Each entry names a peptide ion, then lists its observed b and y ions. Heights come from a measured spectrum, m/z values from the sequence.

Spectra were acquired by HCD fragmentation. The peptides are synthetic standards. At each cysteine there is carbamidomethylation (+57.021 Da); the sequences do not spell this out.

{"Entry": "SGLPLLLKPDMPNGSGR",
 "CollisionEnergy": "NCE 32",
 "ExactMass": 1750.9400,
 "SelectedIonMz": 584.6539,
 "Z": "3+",
 "mz_values": [145.061, 175.119, 258.145, 294.148, 319.172, 355.198, 359.669, 376.194, 465.709, 468.282, 490.237, 529.756, 581.366, 586.298, 587.290, 642.840, 694.450, 699.382, 718.330, 747.909, 833.357, 930.410, 1058.505, 1171.589, 1284.673],
 "intensity_values": [5, 2, 14, 31, 1, 3, 3, 11, 14, 4, 15, 31, 3, 13, 52, 42, 1, 31, 26, 53, 4, 100, 13, 6, 2],
 "ion": ["b2", "y1", "b3", "y6++", "y3", "b4", "y7++", "y4", "y9++", "b5", "y5", "y10++", "b6", "y11++", "y6", "y12++", "b7", "y13++", "y7", "y14++", "y8", "y9", "y10", "y11", "y12"]}

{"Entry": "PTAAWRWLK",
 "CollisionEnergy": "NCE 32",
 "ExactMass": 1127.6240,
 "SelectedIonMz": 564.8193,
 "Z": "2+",
 "mz_values": [147.113, 199.108, 260.197, 270.145, 341.182, 435.224, 465.769, 491.767, 516.293, 602.377, 683.362, 788.457, 859.494, 869.442, 930.531, 982.526, 1031.578],
 "intensity_values": [68, 37, 12, 15, 14, 16, 16, 5, 25, 12, 11, 39, 40, 13, 100, 20, 76],
 "ion": ["y1", "b2", "y2", "b3", "b4", "b7++", "y7++", "b8++", "y8++", "y4", "b6", "y5", "y6", "b7", "y7", "b8", "y8"]}

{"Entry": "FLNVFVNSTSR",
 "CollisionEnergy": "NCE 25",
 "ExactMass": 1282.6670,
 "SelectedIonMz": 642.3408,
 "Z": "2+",
 "mz_values": [175.119, 261.160, 262.151, 363.199, 375.203, 405.709, 450.231, 474.271, 512.265, 564.274, 568.807, 621.340, 663.342, 720.408, 810.410, 909.479, 1023.522, 1136.606],
 "intensity_values": [3, 24, 2, 2, 42, 1, 6, 16, 3, 27, 2, 7, 40, 3, 100, 25, 54, 2],
 "ion": ["y1", "b2", "y2", "y3", "b3", "y7++", "y4", "b4", "y9++", "y5", "y10++", "b5", "y6", "b6", "y7", "y8", "y9", "y10"]}